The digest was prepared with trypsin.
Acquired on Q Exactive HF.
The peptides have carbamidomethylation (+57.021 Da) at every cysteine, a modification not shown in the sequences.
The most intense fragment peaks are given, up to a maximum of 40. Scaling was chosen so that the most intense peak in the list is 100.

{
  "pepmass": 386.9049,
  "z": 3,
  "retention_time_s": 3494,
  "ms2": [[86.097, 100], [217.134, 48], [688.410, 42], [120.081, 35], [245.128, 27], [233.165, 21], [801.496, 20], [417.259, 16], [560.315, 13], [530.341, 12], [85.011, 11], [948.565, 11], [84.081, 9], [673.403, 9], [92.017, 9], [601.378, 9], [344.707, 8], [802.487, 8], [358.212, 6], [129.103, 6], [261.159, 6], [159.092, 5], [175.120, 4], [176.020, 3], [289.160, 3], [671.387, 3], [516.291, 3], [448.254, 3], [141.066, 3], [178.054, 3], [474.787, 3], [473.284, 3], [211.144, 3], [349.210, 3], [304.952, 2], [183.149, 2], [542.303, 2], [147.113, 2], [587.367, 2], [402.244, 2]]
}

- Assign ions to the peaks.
  147.113 y1 +K, 417.259 y3 +NR, 530.341 y4 +L, 601.378 y5 +A, 688.410 y6 +S, 344.707 y6 2+, 801.496 y7 +L, 948.565 y8 +F, 474.787 y8 2+, 349.210 y9 3+ +P, 211.144 b2 +IP, 358.212 b3 +F, 129.103 y1-H2O, 671.387 y6-NH3, 183.149 a2, 217.134 int(PF-CO), 233.165 int(FL-CO), 245.128 int(PF), 261.159 int(FL), 84.081 K-NH3 immonium, 86.097 L/I immonium, 120.081 F immonium

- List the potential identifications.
  IPFLSALNRK [99%]